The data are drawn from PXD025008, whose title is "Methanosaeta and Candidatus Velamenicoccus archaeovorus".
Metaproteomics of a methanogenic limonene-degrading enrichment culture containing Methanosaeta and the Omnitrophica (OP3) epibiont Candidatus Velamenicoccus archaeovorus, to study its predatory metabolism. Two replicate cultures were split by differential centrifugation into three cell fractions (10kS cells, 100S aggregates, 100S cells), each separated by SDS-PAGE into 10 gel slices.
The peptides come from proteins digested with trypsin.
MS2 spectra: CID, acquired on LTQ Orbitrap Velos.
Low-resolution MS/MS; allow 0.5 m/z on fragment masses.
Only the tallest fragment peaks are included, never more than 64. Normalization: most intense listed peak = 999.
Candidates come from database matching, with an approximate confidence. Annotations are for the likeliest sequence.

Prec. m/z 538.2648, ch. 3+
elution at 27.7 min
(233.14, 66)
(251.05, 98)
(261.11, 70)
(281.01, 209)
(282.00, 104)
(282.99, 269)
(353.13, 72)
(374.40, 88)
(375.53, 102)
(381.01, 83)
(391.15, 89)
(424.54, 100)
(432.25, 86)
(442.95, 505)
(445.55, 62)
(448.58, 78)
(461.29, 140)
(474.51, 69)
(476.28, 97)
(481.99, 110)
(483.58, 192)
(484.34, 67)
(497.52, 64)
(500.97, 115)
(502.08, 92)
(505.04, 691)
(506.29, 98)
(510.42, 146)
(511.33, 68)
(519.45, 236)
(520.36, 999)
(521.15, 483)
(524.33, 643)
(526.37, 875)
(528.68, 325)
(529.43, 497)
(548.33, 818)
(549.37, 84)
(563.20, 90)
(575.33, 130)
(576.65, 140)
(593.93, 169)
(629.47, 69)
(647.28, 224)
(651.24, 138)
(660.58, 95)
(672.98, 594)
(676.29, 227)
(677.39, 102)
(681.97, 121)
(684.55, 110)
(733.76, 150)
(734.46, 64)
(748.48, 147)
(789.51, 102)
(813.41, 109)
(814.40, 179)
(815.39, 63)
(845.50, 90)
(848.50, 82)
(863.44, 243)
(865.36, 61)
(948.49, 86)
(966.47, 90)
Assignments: 548.33: y6 | 524.33: b11-H2O²⁺ | 672.98: y15-H2O²⁺ | 863.44: y9 | 647.28: y7 | 733.76: b16²⁺ | 748.48: y8 | 461.29: y5 | 651.24: b7 | 681.97: y15²⁺ | 684.55: b15²⁺ | 481.99: y10²⁺ | 251.05: b2 | 966.47: b10 | 391.15: b4-H2O | 432.25: y9²⁺ | 549.37: y6 iso1 | 233.14: b2-H2O | 865.36: b9
Ranked matches:
  YSSAGANVDTVSSAGVK	99%
Formula: C67H109N19O27
Calculated monoisotopic mass: 1611.7740 Da
Matched intensity: 32%
Neutral mass: 1611.773 Da
Order not shown by the fragments: Y1-S2, S3-N7, S13-G15